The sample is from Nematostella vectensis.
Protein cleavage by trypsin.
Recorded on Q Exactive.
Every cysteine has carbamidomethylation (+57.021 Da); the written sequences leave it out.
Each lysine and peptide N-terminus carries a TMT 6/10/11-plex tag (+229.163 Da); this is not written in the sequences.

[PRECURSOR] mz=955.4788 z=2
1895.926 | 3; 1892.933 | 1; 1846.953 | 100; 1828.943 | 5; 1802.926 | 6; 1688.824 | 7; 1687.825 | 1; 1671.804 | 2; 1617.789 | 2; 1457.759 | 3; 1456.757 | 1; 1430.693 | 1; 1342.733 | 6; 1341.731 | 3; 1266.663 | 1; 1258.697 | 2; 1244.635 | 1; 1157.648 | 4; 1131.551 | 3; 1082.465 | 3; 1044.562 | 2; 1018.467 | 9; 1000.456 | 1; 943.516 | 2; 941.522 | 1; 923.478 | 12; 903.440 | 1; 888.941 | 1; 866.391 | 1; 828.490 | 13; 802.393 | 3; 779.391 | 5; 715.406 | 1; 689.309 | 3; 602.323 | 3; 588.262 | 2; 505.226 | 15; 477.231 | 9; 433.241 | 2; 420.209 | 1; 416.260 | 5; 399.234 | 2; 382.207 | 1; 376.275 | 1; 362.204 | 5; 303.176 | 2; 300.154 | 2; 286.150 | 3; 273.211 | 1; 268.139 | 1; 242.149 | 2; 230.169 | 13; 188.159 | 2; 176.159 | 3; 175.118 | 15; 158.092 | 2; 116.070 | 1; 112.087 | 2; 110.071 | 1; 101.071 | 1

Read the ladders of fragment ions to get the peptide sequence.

The precursor sits at m/z 955.4788 with charge 2+, so the neutral mass is 1908.943 Da.

The y ions, taken from the C-terminus, build up from water plus a proton (19.018):
y1 175.118: +156.100 = R
y2 303.176: +128.058 = Q
y3 416.260: +113.084 = L/I
y? 602.323: +186.063 = possibly W, or A + D, or E + G (order not shown)
y? 715.406: +113.083 = L/I
y? 828.490: +113.084 = L/I
y? 943.516: +115.026 = D
y? 1044.562: +101.046 = T
y? 1157.648: +113.086 = L/I
y? 1258.697: +101.049 = T
From the final y ion to the full peptide (MH+): 651.25 = a gap, left open

b-ion series, N-terminus onward, starting at 1.007 (a proton):
b2 505.226: +504.219 = possibly C(+57.02) + D, after taking off the terminal +229.16 (order not shown)
b? 866.391: +361.165 = a gap, left open
b? 1082.465: +216.074 = possibly D + T, or E + S (order not shown)

Across the two ladders, b 505.226 to the complement of y 1258.697: 147.03 = M(+15.99)

These steps get as far as <504.219>M(+15.99)TLTDLL<186.063>LQR, leaving the gaps open. L is written for L/I.

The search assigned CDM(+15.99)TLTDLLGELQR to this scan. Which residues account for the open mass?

Gap 504.219 -> (+229.16)-C(+57.02)D (504.221)
Gap 186.063 -> GE (186.064)
The peptide's calculated mass is 1908.949 Da.

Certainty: 0.99
Matched peaks: 175.118 [y1] | 505.226 [b2] | 828.490 [y7] | 230.169 [intact tag] | 923.478 [precursor-CH4SO(2+)] | 477.231 [a2] | 1018.467 [b7-CH4SO] | 416.260 [y3] | 362.204 [a1] | 1157.648 [y10] | 286.150 [y2-NH3] | 1341.731 [y12-CH4SO] | 1131.551 [b8-CH4SO] | 802.393 [b5-CH4SO] | 1082.465 [b7] | 602.323 [y5] | 689.309 [b4-CH4SO] | 588.262 [b3-CH4SO] | 158.092 [y1-NH3] | 1044.562 [y9] | 943.516 [y8] | 112.087 [immonium R-NH3] | 399.234 [y3-NH3] | 300.154 [int LGE] | 303.176 [y2] | 1258.697 [y11] | 715.406 [y6] | 903.440 [b6-CH4SO] | 1244.635 [b9-CH4SO] | 866.391 [b5] | 101.071 [immonium Q] | 1456.757 [y13-CH4SO] | 1430.693 [b11-CH4SO]